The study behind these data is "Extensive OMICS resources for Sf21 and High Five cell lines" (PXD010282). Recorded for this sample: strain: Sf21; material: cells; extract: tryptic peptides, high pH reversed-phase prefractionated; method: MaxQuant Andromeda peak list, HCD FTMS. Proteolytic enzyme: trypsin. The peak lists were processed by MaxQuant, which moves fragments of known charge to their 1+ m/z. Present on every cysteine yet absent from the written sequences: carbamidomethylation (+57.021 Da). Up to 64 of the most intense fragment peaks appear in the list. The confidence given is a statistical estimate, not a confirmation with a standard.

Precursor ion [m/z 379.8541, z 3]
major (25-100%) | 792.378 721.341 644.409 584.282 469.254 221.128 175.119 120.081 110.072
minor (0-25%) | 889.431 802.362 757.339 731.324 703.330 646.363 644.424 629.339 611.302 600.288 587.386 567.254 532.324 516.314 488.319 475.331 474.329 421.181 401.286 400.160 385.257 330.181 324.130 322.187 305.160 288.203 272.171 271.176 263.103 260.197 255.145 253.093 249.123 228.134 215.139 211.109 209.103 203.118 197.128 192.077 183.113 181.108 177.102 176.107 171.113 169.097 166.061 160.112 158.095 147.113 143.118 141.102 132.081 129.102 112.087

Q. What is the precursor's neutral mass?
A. Subtract 1.00728 from the m/z and multiply the result by 3: 1136.540 Da.

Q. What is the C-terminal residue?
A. R (arginine).

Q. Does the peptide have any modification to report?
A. Negative.

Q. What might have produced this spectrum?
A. TFPAHDFFR (confidence 0.99)

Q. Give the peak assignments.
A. 110.072 immonium H | 112.087 immonium R-17 | 120.081 immonium F | 141.102 int PA-28 | 169.097 int PA | 175.119 y1 | 181.108 int AH-28 | 209.103 int AH | 221.128 a2 | 249.123 b2 | 253.093 int HD | 263.103 int DF | 305.160 y2-17 | 322.187 y2 | 324.130 int AHD | 400.160 int HDF | 421.181 int PAHD | 469.254 y3 | 567.254 y4-17 | 584.282 y4 | 703.330 y5-18 | 721.341 y5 | 792.378 y6 | 889.431 y7

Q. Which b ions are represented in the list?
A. b2.

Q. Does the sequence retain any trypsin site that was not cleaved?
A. No, none.

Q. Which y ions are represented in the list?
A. y1, y2, y3, y4, y5, y6 and y7.